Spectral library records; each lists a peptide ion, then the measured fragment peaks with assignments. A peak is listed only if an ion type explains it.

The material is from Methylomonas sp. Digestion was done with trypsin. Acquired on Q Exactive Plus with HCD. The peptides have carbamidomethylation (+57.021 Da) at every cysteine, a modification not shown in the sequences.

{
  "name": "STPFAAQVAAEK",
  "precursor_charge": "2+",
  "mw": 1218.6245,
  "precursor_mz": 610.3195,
  "x": [217.134, 787.431, 245.129, 934.501, 716.394, 316.166, 161.092, 418.231, 143.082, 516.279, 129.102, 347.193, 517.298, 147.113, 1031.552, 189.087, 120.081, 258.145, 645.357, 515.262, 370.209, 387.203, 271.140, 614.330, 130.087, 276.155, 200.103, 299.171, 628.331, 219.114, 268.129, 101.072],
  "height": [100, 79, 49, 46, 36, 31, 28, 28, 26, 23, 23, 21, 21, 17, 16, 15, 14, 13, 13, 12, 12, 12, 11, 10, 10, 9, 7, 7, 7, 6, 5, 5],
  "label": ["int(PF-CO)", "y8", "int(PF)", "y9", "y7", "int(PFA)", "a2", "y4", "int(AA)", "y10 2+", "y1-H2O", "y3", "y5", "y1", "y10", "b2", "immonium F", "a3", "y6", "int(PFAAQ)", "int(AAQV)", "int(PFAA)", "int(AAQ)", "int(PFAAQV)", "y1-NH3", "y2", "int(AQ)", "int(AQV)", "y6-NH3", "int(FA)", "b3-H2O", "immonium Q"]
}
Est. probability: 99%